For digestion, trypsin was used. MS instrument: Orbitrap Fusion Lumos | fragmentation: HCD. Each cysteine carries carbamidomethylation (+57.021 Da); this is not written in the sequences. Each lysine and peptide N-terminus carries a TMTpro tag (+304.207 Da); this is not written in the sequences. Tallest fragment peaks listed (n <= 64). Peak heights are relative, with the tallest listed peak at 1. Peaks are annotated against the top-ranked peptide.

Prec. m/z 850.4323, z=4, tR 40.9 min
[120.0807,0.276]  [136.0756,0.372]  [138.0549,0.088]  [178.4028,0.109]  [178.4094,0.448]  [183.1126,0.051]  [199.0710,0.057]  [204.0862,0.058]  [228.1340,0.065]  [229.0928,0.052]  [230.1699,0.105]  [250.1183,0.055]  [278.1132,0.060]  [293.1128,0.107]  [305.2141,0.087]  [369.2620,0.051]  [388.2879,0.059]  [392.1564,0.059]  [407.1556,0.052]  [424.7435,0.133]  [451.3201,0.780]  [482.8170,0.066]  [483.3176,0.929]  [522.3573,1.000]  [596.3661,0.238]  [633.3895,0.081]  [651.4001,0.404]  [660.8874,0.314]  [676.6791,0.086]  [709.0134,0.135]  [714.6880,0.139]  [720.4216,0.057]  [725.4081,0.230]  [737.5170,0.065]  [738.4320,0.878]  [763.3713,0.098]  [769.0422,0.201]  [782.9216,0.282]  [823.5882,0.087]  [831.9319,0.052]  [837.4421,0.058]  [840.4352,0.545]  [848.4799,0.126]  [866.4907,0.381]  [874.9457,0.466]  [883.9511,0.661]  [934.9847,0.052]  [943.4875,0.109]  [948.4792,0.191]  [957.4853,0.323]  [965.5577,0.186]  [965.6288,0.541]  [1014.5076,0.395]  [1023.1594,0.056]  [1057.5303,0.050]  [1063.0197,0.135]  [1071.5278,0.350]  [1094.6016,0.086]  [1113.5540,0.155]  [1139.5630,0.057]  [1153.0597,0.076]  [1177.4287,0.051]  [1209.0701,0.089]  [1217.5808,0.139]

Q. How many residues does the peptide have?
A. Residues: 21.

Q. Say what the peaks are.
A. 451.32 is y(1); 522.36 is y(2); 651.40 is y(3); 738.43 is y(4); 866.49 is y(5); 965.56 is y(6); 1094.60 is y(7); 737.52 is b(1); 369.26 is b(1)^2+; 965.63 is b(3); 483.32 is b(3)^2+; 596.37 is b(5)^2+; 660.89 is b(6)^2+; 725.41 is b(7)^2+; 782.92 is b(8)^2+; 840.44 is b(9)^2+; 883.95 is b(10)^2+; 957.49 is b(11)^2+; 1014.51 is b(12)^2+; 1071.53 is b(13)^2+; 1153.06 is b(14)^2+; 1217.58 is b(15)^2+; 633.39 is y(3)-H2O; 720.42 is y(4)-H2O; 848.48 is y(5)-H2O; 424.74 is y(5)-H2O^2+; 874.95 is b(10)-H2O^2+; 948.48 is b(11)-H2O^2+; 1063.02 is b(13)-NH3^2+; 1209.07 is b(15)-NH3^2+; 228.13 is internal-VQ; 229.09 is internal-NN; 250.12 is internal-NY-CO; 278.11 is internal-NY; 293.11 is internal-YE; 392.16 is internal-NNY; 407.16 is internal-NYE; 120.08 is imm F; 136.08 is imm Y; 305.21 is whole tag

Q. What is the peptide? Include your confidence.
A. KLDPEEEDDSFNNYEVQSEAK [confident]